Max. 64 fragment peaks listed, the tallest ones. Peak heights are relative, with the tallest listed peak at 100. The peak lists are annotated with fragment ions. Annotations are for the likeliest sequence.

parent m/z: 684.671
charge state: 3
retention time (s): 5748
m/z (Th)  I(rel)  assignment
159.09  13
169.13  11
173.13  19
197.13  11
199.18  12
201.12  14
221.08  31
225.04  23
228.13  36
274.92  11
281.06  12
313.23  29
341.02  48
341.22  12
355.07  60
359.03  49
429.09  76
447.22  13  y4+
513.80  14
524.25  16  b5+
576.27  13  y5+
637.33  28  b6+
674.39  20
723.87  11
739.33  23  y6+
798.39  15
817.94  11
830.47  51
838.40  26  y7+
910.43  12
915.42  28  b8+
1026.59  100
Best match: SHLDAIYDVTVVYEGNEK
How sure: 0.90
Alternative assignments: n/a
Mods: none
Bonds covered: 7 of 17

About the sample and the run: In terms of species, the sample is from Mus musculus. The peptides come from proteins digested with trypsin. Mass spectrometer: Orbitrap Exploris 480. Fragmentation method: HCD.